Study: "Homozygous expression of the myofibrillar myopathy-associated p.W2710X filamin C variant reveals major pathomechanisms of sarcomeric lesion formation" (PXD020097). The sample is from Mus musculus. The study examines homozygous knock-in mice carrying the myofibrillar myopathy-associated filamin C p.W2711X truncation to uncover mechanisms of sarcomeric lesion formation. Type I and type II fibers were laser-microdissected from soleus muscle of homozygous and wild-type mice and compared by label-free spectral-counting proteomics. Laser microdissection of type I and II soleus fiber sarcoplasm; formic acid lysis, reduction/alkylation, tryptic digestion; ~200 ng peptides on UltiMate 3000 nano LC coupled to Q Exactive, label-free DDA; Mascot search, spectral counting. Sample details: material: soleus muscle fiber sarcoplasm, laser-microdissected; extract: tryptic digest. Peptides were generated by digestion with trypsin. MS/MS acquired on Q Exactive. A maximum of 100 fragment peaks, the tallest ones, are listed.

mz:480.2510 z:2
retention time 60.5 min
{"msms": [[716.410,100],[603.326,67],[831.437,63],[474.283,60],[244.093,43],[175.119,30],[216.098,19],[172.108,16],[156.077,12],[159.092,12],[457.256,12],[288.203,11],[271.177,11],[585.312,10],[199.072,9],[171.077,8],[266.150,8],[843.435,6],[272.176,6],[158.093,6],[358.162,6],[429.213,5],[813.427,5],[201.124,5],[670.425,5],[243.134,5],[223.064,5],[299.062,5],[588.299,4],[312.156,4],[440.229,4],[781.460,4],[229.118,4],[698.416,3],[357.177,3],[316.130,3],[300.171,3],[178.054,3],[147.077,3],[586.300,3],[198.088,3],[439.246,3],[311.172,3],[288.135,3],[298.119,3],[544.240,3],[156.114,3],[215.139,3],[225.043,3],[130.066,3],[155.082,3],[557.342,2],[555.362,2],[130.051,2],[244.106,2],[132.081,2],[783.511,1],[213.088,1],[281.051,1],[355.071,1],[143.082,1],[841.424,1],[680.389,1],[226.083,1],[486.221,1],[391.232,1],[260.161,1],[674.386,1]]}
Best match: [+57.0215]-ADLEWLR
Assignment confidence: strong, 85%
PTMs: carbamidomethylation on the N-terminus | Theoretical neutral mass: 958.4872 Da | Explained intensity: 79% | Protein: Nebulin (Neb, A0A571BF58) | Species: Mus musculus | Neutral mass: 958.487 Da | Order not fixed by the main ion series: none
Peak labels: {"y5": 716.410, "y4": 603.326, "y6": 831.437, "y3": 474.283, "b2": 244.093, "y1": 175.119, "a2": 216.098, "W immonium": 159.092, "y3-17": 457.256, "y2": 288.203, "y2-17": 271.177, "y4-18": 585.312, "WL-28 internal": 272.176, "y1-17": 158.093, "DLE internal": 358.162, "LEW internal": 429.213, "y6-18": 813.427, "DL-28 internal": 201.124, "LE internal": 243.134, "DL internal": 229.118, "b3": 357.177, "EW internal": 316.130, "WL internal": 300.171, "y4-17": 586.300, "EW-28 internal": 288.135, "EW-18 internal": 298.119, "DLEW internal": 544.240, "LE-28 internal": 215.139, "b2-18": 226.083, "b4": 486.221}